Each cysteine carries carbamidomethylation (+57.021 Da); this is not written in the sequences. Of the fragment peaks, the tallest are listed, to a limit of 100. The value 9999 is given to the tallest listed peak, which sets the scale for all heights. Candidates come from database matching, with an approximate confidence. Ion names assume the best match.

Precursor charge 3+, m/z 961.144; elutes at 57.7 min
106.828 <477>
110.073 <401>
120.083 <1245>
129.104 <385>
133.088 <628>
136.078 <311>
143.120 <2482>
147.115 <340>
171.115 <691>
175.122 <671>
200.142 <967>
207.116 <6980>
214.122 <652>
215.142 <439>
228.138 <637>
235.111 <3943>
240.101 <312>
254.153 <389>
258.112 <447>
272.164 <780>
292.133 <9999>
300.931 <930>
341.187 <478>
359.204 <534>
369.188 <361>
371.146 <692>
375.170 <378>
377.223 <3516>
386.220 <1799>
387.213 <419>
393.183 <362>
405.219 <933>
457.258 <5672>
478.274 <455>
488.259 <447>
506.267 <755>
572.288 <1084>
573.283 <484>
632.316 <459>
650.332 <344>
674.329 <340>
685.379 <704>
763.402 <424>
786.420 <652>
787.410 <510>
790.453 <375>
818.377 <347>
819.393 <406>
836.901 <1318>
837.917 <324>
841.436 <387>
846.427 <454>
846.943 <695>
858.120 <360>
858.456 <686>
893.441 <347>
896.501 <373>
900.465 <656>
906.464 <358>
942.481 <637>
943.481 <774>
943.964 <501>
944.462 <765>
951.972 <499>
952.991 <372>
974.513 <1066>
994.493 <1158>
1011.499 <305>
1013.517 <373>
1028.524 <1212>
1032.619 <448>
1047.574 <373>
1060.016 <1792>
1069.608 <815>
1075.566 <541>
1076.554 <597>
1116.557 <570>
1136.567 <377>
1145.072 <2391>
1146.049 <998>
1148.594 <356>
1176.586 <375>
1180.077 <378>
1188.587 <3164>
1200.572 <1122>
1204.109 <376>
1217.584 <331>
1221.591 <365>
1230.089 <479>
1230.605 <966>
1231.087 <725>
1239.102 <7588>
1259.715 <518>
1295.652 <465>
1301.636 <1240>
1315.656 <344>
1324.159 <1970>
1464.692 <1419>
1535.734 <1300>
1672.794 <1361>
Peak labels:
292.133	b3
1239.102	y23++
207.116	a2
457.258	y4
235.111	b2
377.223	a4
1188.587	y22++
143.120	internal GI-CO
1145.072	y21++
1324.159	y25++
386.220	y3
1060.016	y19++
1464.692	y13
1672.794	y15
836.901	y15++
1535.734	y14
120.083	F immonium
1301.636	y12
1028.524	y9
994.493	y18++
1200.572	y11
572.288	y5
1230.605	y23-NH3++
405.219	b4
272.164	internal GIT
944.462	y17++ isotope
506.267	b5
685.379	y6
171.115	internal GI
175.122	y1
900.465	y8
786.420	y7
1116.557	y20++
943.964	y17++
1230.089	y23-H2O++
1295.652	y24++
632.316	b7-H2O
478.274	a5
488.259	b5-H2O
215.142	internal IT
763.402	b8
387.213	b4-H2O
110.073	H immonium
254.153	internal GIT-H2O
841.436	b16++
1180.077	y22-NH3++
393.183	internal AYTG
369.188	y3-NH3
893.441	y16++
650.332	b7
1315.656	y25-NH3++
136.078	Y immonium
1011.499	y9-NH3
Best candidate: SFGITSGLMTTIHAYTGDQNTLDAPNR (very strong, 99%)
Backbone bonds with an ion: 23 of 26 | Observed mass: 2880.410 Da

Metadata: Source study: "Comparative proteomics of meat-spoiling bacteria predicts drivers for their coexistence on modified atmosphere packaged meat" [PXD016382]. Sample details: material: bacterial cells; medium: meat simulation medium; time: exponential growth phase. Digestion enzyme: trypsin. The instrument in this experiment was Q Exactive HF-X; ions were fragmented by HCD.